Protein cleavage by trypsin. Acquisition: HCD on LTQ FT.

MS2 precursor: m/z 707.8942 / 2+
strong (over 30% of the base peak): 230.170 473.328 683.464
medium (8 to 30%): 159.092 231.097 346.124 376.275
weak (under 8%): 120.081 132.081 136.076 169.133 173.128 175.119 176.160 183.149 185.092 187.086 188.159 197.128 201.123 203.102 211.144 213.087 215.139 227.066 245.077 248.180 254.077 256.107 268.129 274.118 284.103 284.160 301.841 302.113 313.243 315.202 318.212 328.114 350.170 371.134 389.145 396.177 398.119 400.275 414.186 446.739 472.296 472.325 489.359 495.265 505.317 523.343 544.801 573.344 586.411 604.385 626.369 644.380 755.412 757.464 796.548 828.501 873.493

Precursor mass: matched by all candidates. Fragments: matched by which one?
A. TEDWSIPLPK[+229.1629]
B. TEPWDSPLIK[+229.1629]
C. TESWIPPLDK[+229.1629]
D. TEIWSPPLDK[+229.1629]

A

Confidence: 99%
Annotated peaks: 159.092 [imm. W], 173.128 [internal SI-CO], 183.149 [internal IP-CO], 201.123 [internal SI], 203.102 [a2], 211.144 [internal IP], 213.087 [b2-H2O], 227.066 [internal ED-H2O], 230.170 [cleaved tag], 231.097 [b2], 245.077 [internal ED], 256.107 [internal WS-H2O], 274.118 [internal WS], 302.113 [internal DW], 328.114 [b3-H2O], 346.124 [b3], 371.134 [internal DWS-H2O], 376.275 [y1], 389.145 [internal DWS], 473.328 [y2], 586.411 [y3], 683.464 [y4], 796.548 [y5]